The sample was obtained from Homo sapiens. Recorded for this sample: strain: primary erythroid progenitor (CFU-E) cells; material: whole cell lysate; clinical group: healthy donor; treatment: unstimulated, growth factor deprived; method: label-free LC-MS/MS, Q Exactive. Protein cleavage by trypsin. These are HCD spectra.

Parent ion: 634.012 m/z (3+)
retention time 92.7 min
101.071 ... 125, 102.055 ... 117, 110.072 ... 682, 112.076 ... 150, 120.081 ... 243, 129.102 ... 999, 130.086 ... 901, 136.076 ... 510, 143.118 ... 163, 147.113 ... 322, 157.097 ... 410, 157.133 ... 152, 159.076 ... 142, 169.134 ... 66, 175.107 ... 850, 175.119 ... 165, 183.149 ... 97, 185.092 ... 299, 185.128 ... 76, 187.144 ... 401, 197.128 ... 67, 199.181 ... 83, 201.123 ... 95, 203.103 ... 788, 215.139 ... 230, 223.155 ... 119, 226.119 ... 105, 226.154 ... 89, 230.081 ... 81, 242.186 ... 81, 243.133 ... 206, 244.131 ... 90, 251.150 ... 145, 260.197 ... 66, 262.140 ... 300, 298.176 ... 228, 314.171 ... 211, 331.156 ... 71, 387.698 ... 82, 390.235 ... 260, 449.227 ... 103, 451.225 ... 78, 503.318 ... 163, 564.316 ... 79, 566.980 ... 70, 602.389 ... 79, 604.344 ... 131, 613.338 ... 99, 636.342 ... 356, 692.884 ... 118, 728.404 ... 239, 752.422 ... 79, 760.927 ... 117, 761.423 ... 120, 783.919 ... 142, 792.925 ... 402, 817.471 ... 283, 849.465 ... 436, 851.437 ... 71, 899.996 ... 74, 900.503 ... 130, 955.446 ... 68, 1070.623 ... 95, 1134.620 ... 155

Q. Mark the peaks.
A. 147.11 = y1 +K, 262.14 = y2 +D, 390.24 = y3 +K, 503.32 = y4 +I, 602.39 = y5 +V, 817.47 = y7 +SQ, 1134.62 = y10 +GLM[Oxidation], 636.34 = y11²⁺ +H, 692.88 = y12²⁺ +I, 728.40 = y13²⁺ +A, 792.93 = y14²⁺ +E, 849.47 = y15²⁺ +I, 900.00 = y16²⁺ +T, 203.10 = b2 +TT, 129.10 = y1-H2O, 130.09 = y1-NH3, 244.13 = y2-H2O, 1070.62 = y10-CH4SO, 604.34 = y11-CH4SO²⁺, 760.93 = y14-CH4SO²⁺, 783.92 = y14-H2O²⁺, 185.09 = b2-H2O, 298.18 = b3-H2O, 175.11 = a2, 157.13 = internal AI-CO, 185.13 = internal AI, 187.14 = internal TI-CO, 197.13 = internal TI-H2O, 215.14 = internal TI, 223.16 = internal IH-CO, 242.19 = internal IK, 243.13 = internal IE, 251.15 = internal IH, 314.17 = internal IEA, 101.07 = Imm-Q, 102.06 = Imm-E, 110.07 = Imm-H, 761.42 = y14-CH4SO²⁺+i, 900.50 = y16²⁺+i

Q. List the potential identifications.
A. TTIEAIHGLM[Oxidation]SQVIKDK, 99%

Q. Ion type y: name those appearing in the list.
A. y1, y2, y3, y4, y5, y7, y10, y11, y12, y13, y14, y15 and y16.